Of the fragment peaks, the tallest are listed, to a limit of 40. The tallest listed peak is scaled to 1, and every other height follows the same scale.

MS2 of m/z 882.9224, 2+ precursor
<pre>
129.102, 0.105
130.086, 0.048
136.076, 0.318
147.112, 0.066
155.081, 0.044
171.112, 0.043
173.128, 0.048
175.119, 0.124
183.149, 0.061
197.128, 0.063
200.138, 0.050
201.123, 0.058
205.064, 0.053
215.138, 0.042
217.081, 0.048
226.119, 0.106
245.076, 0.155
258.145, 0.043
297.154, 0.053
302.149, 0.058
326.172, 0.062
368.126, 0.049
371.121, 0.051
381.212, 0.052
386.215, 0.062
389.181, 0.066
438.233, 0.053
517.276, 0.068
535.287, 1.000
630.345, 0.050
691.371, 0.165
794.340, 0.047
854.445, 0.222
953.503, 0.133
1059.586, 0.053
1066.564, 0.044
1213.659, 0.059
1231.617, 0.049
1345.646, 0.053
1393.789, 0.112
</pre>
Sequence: DEGSYFLVYGVPGFSK
Reliability: strong
Runners-up: none
Mass error: -5.9 ppm; Bond coverage: 9 of 15; Source protein: Acetylcholinesterase (Ache, P21836); Taxon: Mus musculus
Peak annotations:
mz,ion
147.112,y1
381.212,y3
438.233,y4
535.287,y5
691.371,y7
854.445,y8
953.503,y9
1213.659,y11
245.076,b2
129.102,y1-H2O
130.086,y1-NH3
517.276,y5-H2O
371.121,b4-H2O
794.340,b7-H2O
217.081,a2
155.081,int PG
197.128,int VP
302.149,int PGF
389.181,int PGFS
136.076,immonium Y

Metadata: Biological source: Mus musculus. Conditions of this sample: material: whole brain; genotype: wild type (Grb2 fl/fl control). enzyme=trypsin. Setup: Q Exactive Plus, HCD.